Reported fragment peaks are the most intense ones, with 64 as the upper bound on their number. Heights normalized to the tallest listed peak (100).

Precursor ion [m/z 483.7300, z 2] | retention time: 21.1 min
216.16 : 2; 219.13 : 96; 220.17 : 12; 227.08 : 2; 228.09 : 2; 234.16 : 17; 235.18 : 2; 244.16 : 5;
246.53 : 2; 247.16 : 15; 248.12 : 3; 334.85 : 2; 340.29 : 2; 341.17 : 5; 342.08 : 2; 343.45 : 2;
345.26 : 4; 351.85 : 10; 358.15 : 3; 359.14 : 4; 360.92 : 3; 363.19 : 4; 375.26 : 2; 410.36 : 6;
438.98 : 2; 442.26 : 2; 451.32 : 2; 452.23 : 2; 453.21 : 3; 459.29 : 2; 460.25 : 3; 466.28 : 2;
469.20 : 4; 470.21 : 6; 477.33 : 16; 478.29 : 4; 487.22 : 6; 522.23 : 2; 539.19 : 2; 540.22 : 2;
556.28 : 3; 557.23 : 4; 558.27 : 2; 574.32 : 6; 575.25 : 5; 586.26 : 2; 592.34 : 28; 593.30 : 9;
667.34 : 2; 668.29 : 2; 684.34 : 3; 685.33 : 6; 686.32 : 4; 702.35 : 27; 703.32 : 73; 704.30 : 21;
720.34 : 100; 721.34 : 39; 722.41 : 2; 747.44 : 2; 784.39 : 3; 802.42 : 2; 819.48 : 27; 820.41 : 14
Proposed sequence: FVQDNESK
ID confidence: almost certain
Elemental formula: C41H63N11O16 | Share of listed intensity explained: 80% | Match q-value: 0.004 | Neutral mass: 965.445 Da
Marked peaks: [(234.16, "y2"), (363.19, "y3"), (477.33, "y4"), (592.34, "y5"), (720.34, "y6"), (819.48, "y7"), (247.16, "b2"), (375.26, "b3"), (820.41, "b7"), (216.16, "y2-H2O"), (345.26, "y3-H2O"), (459.29, "y4-H2O"), (460.25, "y4-NH3"), (574.32, "y5-H2O"), (702.35, "y6-H2O"), (703.32, "y6-NH3"), (351.85, "y6-H2O^2"), (358.15, "b3-NH3"), (219.13, "a2"), (478.29, "y4 iso1"), (593.30, "y5 iso1"), (704.30, "y6-NH3 iso1"), (721.34, "y6 iso1")]

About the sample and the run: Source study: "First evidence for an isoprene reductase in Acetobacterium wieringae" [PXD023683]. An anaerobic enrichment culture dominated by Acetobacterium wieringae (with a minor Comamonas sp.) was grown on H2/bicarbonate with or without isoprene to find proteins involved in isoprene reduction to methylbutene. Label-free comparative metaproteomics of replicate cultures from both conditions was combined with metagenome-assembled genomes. Sample details: organism: enrichment culture (Acetobacterium wieringae and Comamonas sp.); material: cells; medium: H2/bicarbonate minimal medium; treatment: isoprene; time: 10 days. Proteins were cut into peptides with trypsin. Precursors were fragmented using HCD; instrument: Orbitrap Fusion Lumos. Fragment m/z values are accurate only to about 0.5.